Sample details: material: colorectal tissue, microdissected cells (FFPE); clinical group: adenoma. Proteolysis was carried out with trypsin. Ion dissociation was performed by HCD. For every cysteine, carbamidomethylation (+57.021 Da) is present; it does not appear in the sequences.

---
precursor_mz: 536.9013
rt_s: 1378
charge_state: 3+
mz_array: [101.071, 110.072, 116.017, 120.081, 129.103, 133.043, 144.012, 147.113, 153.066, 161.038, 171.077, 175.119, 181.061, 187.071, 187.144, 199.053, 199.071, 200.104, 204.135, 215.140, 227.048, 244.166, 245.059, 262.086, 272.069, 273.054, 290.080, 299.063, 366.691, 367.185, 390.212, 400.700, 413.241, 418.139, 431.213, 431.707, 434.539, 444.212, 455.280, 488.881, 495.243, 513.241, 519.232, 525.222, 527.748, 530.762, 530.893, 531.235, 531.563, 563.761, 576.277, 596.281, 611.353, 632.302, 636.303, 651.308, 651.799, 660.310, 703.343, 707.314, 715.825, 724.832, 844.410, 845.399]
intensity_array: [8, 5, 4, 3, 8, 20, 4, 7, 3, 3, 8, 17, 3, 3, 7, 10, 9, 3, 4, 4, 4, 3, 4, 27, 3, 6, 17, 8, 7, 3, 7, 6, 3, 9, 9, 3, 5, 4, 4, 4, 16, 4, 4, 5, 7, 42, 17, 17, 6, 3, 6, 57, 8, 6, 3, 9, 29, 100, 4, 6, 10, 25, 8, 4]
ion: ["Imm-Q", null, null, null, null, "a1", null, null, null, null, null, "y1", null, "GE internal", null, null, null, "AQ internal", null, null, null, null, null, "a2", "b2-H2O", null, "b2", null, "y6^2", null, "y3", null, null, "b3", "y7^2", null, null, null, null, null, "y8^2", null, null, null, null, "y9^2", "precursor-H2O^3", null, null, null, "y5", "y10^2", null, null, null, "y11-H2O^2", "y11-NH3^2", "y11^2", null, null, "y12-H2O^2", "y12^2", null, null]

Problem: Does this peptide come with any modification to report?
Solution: No, none to report.

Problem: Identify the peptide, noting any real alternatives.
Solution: CEQMAQERGESQR (confidence 99%)

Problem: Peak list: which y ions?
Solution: y1, y3, y5, y6, y7, y8, y9, y10, y11 and y12.

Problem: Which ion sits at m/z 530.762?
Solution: The ion at m/z 530.762 is y9^2, corresponding to the last 9 residues (AQERGESQR), charge 2+.